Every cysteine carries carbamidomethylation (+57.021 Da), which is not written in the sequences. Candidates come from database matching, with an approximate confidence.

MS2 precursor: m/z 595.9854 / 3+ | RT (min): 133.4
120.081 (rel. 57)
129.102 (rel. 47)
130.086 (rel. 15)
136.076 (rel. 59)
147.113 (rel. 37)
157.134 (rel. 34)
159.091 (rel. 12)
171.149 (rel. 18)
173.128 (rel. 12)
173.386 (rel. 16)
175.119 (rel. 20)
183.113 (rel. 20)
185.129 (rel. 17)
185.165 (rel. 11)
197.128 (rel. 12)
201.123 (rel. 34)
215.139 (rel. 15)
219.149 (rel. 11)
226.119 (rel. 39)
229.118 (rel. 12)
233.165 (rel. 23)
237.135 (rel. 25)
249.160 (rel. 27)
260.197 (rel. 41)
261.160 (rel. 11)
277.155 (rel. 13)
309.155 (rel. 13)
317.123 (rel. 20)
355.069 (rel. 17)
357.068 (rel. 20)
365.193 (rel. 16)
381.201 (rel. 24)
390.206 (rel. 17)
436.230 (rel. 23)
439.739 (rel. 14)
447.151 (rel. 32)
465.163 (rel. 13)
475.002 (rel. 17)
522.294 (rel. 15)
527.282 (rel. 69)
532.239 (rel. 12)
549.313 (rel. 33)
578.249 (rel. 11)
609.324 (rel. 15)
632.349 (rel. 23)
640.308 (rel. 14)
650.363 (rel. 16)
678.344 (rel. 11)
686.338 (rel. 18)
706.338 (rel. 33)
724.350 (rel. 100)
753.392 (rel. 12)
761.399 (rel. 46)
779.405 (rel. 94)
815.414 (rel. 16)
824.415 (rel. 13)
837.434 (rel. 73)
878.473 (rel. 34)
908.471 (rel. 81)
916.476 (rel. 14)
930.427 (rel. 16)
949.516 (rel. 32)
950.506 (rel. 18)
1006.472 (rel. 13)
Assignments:
* 724.350 = y6
* 779.405 = b7
* 908.471 = y8
* 837.434 = y7
* 120.081 = Imm-F
* 129.102 = y1-H2O
* 761.399 = b7-H2O
* 260.197 = y2
* 147.113 = y1
* 157.134 = internal AL-CO
* 201.123 = internal EV-CO
* 878.473 = b8
* 706.338 = y6-H2O
* 549.313 = b5
* 949.516 = b9
* 237.135 = b2
* 381.201 = b7-H2O^2
* 632.349 = b6-H2O
* 436.230 = b4
* 390.206 = b7^2
* 185.129 = internal AL
* 650.363 = b6
* 365.193 = b3
* 215.139 = internal LT
* 609.324 = y5
* 130.086 = y1-NH3
* 522.294 = y4
* 439.739 = b8^2
* 465.163 = internal S[+27.9949]SFD
* 197.128 = internal LT-H2O
* 229.118 = internal EV
Sequences that fit:
1) VHQALTEVAIS[+27.9949]SFDIK (prob. 85%)
Chemical formula: C80H128N20O26
Bond coverage: 13 of 15
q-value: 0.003
Residues the ladder does not order: V1-H2, F13-D14

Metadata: Conditions of this sample: organism: human gut microbiota; material: fecal microbes (stool). The peptides come from proteins digested with trypsin. Instrument and fragmentation method: Orbitrap Fusion, HCD.